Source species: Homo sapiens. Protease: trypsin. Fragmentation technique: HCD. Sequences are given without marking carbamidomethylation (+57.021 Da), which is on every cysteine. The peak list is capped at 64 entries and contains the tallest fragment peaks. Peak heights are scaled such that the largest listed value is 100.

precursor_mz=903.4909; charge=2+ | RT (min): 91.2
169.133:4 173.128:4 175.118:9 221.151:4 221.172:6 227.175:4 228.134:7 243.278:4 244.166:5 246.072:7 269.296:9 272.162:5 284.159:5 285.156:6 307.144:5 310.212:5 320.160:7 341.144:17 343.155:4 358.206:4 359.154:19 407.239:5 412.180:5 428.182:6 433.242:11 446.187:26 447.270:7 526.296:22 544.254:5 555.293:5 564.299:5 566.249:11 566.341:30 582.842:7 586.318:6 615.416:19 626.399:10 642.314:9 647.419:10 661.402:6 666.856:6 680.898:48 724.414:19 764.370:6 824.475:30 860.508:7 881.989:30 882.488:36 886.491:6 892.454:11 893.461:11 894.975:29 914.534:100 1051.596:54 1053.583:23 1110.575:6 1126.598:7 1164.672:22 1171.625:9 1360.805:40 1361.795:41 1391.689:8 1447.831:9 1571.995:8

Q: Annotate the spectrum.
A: 175.118 (y1 +R) | 615.416 (y5) | 914.534 (y8 +PSD) | 1051.596 (y9 +H) | 526.296 (y9^2) | 1164.672 (y10 +L) | 582.842 (y10^2) | 1360.805 (y12 +PV) | 680.898 (y12^2) | 1447.831 (y13 +S) | 724.414 (y13^2) | 824.475 (y15^2 +SL) | 246.072 (b2 +[Carbamyl]-DS) | 359.154 (b3 +L) | 446.187 (b4 +S) | 642.314 (b6 +PV) | 892.454 (b8 +LH) | 341.144 (b3-H2O) | 428.182 (b4-H2O) | 894.975 (p-NH3^2) | 227.175 (int LI) | 284.159 (int SPV) | 310.212 (int PVL) | 447.270 (int PVLH) | 893.461 (b8 M+1)

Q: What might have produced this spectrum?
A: [Carbamyl]-DSLSPVLHPSDLILTR (confident)

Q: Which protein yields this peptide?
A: GPN-loop GTPase 1 (GPN1, Q9HCN4), residues 311 to 326.